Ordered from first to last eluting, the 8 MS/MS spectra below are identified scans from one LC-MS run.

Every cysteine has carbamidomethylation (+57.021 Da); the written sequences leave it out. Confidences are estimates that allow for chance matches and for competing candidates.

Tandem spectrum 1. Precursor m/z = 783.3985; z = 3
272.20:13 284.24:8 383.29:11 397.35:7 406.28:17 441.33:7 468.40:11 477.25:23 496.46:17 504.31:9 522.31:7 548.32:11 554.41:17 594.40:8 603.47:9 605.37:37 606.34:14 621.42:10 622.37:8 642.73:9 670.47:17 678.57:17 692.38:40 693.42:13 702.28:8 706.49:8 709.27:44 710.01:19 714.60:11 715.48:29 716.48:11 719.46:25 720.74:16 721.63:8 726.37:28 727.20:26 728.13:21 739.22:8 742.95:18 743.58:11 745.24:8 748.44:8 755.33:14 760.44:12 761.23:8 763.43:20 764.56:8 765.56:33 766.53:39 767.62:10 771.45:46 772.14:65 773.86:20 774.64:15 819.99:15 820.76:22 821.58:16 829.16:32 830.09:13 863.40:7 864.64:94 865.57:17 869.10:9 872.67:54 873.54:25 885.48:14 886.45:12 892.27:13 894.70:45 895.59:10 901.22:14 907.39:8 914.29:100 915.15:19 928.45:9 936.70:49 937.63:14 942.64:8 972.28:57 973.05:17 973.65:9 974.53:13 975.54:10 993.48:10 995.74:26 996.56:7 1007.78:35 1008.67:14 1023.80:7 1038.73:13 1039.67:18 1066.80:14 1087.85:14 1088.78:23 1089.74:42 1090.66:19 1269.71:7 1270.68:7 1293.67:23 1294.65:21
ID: GHASLQPGLLPAAAAETASGAAACR
P(correct): 0.99
Peak identities:
864.64: y9
972.28: b22^2
872.67: b19^2
936.70: b21^2
692.38: y7
605.37: y6
1007.78: b23^2
829.16: b18^2
477.25: y4
763.43: y8
742.95: b16^2
678.57: b15^2
865.57: y9 13C
406.28: y3
1087.85: b24^2
606.34: y6 13C
901.22: b20^2
693.42: y7 13C
974.53: b10
548.32: y5
993.48: y10
975.54: b10 13C
594.40: b6
764.56: y8 13C
748.44: b8

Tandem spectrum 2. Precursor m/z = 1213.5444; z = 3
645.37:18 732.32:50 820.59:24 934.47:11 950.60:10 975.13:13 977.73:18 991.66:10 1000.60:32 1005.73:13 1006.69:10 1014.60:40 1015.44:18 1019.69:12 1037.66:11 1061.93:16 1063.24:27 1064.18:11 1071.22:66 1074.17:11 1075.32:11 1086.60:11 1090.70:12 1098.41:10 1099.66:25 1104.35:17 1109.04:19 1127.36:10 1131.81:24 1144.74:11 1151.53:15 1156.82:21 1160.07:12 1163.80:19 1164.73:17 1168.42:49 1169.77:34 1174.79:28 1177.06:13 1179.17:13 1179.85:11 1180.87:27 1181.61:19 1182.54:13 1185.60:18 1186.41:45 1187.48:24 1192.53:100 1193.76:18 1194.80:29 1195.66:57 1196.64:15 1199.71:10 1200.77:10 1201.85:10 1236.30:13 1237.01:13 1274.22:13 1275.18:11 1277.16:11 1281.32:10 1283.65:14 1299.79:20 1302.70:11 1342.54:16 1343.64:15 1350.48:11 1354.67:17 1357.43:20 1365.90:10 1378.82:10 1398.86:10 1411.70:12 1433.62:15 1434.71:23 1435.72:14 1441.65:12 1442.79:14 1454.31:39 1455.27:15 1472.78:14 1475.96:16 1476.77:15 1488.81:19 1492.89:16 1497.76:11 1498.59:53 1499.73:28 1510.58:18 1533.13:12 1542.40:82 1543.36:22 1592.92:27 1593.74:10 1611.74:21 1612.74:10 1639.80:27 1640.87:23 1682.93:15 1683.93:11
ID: VAFHTPQQQHGFNFPYQIGSADSM[+15.9949]SDSPSSAQR
P(correct): 0.99
Peak identities:
1542.40: y28^2
1071.22: b18^2
1195.66: y22-H2O^2
1498.59: y15
732.32: y7
1168.42: y11
1014.60: b17^2
1454.31: b26^2
1169.77: b21-H2O^2
1000.60: y19^2
1499.73: y15 13C
1592.92: y29^2
1639.80: b14
1099.66: b19^2
820.59: b14^2
1640.87: b14 13C
1611.74: y16 or a14
645.37: y6
1354.67: y13
1283.65: y12
1236.30: b22^2
1441.65: y14
1497.76: b27^2
1074.17: y20^2
934.47: y9
950.60: b16^2

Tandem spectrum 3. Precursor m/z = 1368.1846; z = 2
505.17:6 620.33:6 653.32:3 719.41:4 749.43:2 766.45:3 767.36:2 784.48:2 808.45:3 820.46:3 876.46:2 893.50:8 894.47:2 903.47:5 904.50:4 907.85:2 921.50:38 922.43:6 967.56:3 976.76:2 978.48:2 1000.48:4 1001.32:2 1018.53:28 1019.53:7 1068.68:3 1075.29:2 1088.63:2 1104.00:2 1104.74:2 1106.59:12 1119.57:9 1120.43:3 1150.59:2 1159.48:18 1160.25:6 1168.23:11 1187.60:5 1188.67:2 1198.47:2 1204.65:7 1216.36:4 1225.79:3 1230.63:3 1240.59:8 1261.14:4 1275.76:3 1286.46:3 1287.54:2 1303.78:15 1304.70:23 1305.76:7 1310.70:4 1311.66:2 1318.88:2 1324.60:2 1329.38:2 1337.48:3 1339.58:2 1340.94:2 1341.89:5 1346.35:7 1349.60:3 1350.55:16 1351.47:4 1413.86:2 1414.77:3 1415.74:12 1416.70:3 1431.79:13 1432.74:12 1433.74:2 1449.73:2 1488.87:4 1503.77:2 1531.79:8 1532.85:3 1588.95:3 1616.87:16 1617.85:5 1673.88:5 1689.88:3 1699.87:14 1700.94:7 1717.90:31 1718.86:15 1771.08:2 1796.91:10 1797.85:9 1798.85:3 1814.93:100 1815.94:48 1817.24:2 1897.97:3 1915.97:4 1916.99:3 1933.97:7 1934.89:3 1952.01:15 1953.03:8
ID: LTADQALAHPWVQGQTPTTVDEAASK
P(correct): 0.99
Peak identities:
1814.93: y17
1815.94: y17 13C
921.50: y9 or b9
1717.90: y16
1018.53: y10 or b10
1304.70: y13
1616.87: b15
1952.01: y18
1718.86: y16 13C
1303.78: b12
1699.87: b16-H2O or y16-H2O
1431.79: b13
1415.74: y14-NH3
1432.74: y14
1168.23: y22^2
1796.91: b17-H2O or y17-H2O
1119.57: y11
1531.79: y15
1953.03: y18 13C
893.50: a9
1305.76: y13 13C
1204.65: b11
1933.97: y18-H2O
620.33: y6
505.17: y5
1187.60: b11-NH3
1617.85: b15 13C
1915.97: b18
1488.87: b14
719.41: y7
1261.14: y24^2
1068.68: y20^2
1120.43: y11 13C
1275.76: a12
1225.79: y23^2
820.46: y8
1916.99: b18 13C
1416.70: y14-NH3 13C
1689.88: a16
1230.63: y12-NH3
1532.85: y15 13C
1897.97: b18-H2O
784.48: b8
1188.67: b11-NH3 13C
1433.74: y14 13C
1413.86: b13-H2O

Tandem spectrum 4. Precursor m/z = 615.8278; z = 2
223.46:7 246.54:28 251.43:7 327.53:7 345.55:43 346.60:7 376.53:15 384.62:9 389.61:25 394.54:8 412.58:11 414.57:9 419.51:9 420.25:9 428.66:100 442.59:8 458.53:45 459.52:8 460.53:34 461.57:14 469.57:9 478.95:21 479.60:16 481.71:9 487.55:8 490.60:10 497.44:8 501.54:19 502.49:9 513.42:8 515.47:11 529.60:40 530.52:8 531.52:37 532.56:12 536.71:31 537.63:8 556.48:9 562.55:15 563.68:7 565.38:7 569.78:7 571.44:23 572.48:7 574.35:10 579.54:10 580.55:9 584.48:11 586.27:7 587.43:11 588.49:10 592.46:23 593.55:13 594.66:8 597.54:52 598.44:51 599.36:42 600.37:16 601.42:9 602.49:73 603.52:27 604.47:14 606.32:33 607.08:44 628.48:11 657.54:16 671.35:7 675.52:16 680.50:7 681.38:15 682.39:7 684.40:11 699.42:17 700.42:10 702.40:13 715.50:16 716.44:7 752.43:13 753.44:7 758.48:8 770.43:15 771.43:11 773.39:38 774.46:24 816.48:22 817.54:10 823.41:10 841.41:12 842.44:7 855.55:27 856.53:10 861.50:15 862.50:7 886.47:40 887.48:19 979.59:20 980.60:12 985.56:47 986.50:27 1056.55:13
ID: [-17.0265]-QYTPTQALVAR
P(correct): 0.99
Peak identities:
428.66: y8^2
985.56: b9
458.53: y4
607.08: parent-H2O^2
345.55: y3
886.47: b8
529.60: y5
773.39: b7
855.55: y8
986.50: b9 13C
774.46: b7 13C
478.95: y9^2
887.48: b8 13C
657.54: y6
1056.55: b10
702.40: b6
684.40: b6-H2O
574.35: b5
856.53: y8 13C
758.48: y7
459.52: y4 13C
530.52: y5 13C

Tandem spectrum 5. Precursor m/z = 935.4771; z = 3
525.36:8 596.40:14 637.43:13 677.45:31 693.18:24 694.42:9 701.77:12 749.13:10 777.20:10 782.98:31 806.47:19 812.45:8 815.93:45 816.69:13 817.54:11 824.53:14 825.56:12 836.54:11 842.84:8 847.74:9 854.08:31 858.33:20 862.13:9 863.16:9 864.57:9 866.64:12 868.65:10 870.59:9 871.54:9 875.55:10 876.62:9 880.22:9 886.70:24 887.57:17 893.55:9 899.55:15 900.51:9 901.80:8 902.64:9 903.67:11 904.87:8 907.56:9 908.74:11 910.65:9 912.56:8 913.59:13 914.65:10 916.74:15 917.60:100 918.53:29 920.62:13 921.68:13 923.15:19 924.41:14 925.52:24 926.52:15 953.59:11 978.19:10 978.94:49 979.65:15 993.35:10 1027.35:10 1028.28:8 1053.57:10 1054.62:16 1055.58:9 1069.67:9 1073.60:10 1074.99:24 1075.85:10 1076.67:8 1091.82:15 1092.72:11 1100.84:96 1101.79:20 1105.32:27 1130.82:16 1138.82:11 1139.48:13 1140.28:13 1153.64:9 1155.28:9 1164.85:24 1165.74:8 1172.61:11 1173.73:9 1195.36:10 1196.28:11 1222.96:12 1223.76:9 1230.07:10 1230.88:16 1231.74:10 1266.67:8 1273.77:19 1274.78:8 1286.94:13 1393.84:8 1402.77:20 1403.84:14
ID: TMLMKPDIMLLDEPTNHLDVHNVK
P(correct): 0.99
Peak identities:
1100.84: y19^2
815.93: y14^2
854.08: b22^3
1105.32: b19^2
1164.85: y20^2
1402.77: y12 or b12
1273.77: y11
596.40: y5
824.53: y7
1286.94: y22^2
1274.78: y11 13C

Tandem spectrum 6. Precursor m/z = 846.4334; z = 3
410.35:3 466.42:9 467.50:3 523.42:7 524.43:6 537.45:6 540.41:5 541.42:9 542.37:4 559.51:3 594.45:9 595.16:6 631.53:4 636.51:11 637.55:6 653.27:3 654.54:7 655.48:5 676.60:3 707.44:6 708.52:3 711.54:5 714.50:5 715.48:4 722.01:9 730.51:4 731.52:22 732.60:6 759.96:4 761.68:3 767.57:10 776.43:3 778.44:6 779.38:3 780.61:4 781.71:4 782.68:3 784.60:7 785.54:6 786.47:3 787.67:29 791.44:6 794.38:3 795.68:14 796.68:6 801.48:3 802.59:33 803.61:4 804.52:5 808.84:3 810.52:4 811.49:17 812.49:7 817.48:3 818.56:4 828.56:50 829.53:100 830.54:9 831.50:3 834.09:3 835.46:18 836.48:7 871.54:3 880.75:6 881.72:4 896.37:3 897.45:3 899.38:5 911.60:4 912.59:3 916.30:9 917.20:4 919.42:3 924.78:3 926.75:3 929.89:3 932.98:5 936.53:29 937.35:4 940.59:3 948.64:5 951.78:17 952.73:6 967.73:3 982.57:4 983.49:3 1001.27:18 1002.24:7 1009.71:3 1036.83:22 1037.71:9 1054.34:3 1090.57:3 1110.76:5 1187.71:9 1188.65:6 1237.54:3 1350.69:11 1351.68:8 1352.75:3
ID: WISSGGLGSMGFGLPAALGAAVAFDGK
P(correct): 0.90
Peak identities:
1036.83: b23^2
1001.27: b22^2
835.46: y9
951.78: b21^2
795.68: b17^2
636.51: y6
1350.69: b14
1187.71: y13
916.30: b20^2
466.42: y4
594.45: y13^2
1351.68: b14 13C
836.48: y9 13C
707.44: y7
778.44: y8
637.55: y6 13C
1188.65: y13 13C
948.64: y10
779.38: y8 13C
467.50: y4 13C
1237.54: b13
708.52: y7 13C
1090.57: y12

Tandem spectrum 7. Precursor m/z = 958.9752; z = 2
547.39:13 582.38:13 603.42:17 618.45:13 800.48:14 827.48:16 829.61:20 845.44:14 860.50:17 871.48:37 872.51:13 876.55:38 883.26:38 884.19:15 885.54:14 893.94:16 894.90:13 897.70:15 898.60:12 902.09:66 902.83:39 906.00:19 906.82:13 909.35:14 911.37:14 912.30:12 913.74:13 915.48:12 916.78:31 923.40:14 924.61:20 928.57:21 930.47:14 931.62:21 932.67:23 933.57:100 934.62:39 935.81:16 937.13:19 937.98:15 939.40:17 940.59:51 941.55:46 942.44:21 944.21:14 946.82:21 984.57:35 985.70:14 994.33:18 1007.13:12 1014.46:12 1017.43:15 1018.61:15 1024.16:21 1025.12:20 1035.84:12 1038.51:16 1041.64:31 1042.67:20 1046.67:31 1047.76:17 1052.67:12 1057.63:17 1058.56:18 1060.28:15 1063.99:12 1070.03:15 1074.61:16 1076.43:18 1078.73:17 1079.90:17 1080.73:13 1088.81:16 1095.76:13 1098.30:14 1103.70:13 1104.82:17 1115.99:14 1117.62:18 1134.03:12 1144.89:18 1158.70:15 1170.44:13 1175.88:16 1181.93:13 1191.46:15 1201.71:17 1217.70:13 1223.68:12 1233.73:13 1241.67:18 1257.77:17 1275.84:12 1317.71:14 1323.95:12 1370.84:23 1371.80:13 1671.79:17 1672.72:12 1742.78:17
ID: [+42.0106]-ASQGTLAEALGCIEEVAR
P(correct): 0.99
Peak identities:
933.57: y8
902.83: y17^2
934.62: y8 13C
876.55: y7
871.48: b9
984.57: b10
1046.67: y9
1041.64: b11
1042.67: b11 13C
1117.62: y10
1047.76: y9 13C
1201.71: b12
603.42: y5
1317.71: y12
800.48: b8
985.70: b10 13C
872.51: b9 13C
582.38: b6-H2O

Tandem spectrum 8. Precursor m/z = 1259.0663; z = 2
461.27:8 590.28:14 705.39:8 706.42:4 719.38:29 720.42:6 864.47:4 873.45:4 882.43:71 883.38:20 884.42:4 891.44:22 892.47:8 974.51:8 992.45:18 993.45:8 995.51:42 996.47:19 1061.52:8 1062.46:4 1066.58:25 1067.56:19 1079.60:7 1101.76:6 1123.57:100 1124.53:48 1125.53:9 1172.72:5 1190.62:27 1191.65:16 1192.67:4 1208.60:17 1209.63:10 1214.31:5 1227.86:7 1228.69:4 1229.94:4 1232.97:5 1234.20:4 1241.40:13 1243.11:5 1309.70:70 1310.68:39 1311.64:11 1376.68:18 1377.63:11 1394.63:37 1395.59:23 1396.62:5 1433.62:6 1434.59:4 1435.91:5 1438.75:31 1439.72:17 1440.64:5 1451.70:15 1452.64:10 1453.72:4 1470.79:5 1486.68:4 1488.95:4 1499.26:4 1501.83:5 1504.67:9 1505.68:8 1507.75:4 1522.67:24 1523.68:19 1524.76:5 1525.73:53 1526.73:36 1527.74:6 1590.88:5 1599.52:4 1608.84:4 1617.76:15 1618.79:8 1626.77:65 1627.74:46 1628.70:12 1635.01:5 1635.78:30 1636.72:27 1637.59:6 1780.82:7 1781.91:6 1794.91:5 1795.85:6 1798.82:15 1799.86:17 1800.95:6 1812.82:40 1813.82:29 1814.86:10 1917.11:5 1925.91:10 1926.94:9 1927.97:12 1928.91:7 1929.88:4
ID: DEAFELWTSEWGALYEEGSAAR
P(correct): 0.99
Peak identities:
1123.57: y11
882.43: y8
1309.70: y12
1626.77: y15
1525.73: y14
1124.53: y11 13C
1627.74: y15 13C
995.51: y9
1812.82: y16
1310.68: y12 13C
1394.63: b11
1526.73: y14 13C
1438.75: y13
1635.78: b14
719.38: y7
1813.82: y16 13C
1190.62: b10-H2O
1636.72: b14 13C
1066.58: y10
1522.67: b13
1395.59: b11 13C
891.44: b7
883.38: y8 13C
996.47: y9 13C
1523.68: b13 13C
1067.56: y10 13C
992.45: b8
1376.68: b11-H2O
1799.86: b15 13C
1208.60: b10
1439.72: y13 13C
1191.65: b10-H2O 13C
1798.82: b15
1617.76: b14-H2O
1451.70: b12
590.28: y6
1927.97: b16
1377.63: b11-H2O 13C
1925.91: y17
1452.64: b12 13C
1209.63: b10 13C
1504.67: b13-H2O
1926.94: y17 13C
1618.79: b14-H2O 13C
1061.52: b9-H2O
705.39: b6
1505.68: b13-H2O 13C
974.51: b8-H2O
993.45: b8 13C
892.47: b7 13C
461.27: y5
1928.91: b16 13C
1780.82: b15-H2O
1079.60: b9
1433.62: b12-H2O
1101.76: y19^2
720.42: y7 13C
1781.91: b15-H2O 13C
1794.91: y16-H2O
873.45: b7-H2O
1608.84: y15-H2O
864.47: y8-H2O
1434.59: b12-H2O 13C
1507.75: y14-H2O
706.42: b6 13C

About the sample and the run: The origin of the sample is Chlamydomonas reinhardtii. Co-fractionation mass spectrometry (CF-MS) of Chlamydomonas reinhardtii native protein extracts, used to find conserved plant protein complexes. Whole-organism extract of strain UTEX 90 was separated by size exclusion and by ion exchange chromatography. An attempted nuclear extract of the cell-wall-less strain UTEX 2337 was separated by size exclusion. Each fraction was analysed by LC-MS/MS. Recorded for this sample: run type: fraction series; material: whole cells; fraction: 50. The protein sample was treated with trypsin for digestion. Fragment ions were generated by CID. Fragment tolerance: 0.5 m/z.